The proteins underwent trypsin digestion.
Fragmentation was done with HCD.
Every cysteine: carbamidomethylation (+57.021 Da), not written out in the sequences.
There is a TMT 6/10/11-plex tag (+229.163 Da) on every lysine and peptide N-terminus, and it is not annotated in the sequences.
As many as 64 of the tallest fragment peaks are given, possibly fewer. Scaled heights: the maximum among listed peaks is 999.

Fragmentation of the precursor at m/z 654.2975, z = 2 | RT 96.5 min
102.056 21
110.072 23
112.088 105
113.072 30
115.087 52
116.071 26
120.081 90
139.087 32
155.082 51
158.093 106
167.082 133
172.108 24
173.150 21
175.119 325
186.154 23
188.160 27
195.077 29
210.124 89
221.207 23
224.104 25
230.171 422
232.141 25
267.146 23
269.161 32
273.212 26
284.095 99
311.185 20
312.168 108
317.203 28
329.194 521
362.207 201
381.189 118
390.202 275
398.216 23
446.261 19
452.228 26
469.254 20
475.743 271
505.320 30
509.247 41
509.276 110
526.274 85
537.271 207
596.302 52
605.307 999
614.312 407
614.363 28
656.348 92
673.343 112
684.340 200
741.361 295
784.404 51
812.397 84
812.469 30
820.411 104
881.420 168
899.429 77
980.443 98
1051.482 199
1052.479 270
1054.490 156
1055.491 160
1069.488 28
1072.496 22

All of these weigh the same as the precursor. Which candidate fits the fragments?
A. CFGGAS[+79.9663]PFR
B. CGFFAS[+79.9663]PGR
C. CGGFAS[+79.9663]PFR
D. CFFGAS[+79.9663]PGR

D. b and y ions that find a matching peak: 3 for A, 6 for B, 2 for C and 8 for D.

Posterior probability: 99%
Marked peaks:
112.088,R-NH3 immonium
120.081,F immonium
155.082,int. PG
158.093,y1-NH3
175.119,y1
230.171,whole tag
232.141,y2
311.185,y3-H2O
312.168,y3-NH3
329.194,y3
362.207,a1
390.202,b1
398.216,y4-H3PO4
469.254,y5-H3PO4
509.276,a2
526.274,y6-H3PO4
537.271,b2
605.307,p-H3PO4²⁺
656.348,a3
673.343,y7-H3PO4
684.340,b3
741.361,b4
784.404,a5
812.397,b5
820.411,y8-H3PO4
881.420,b6-H3PO4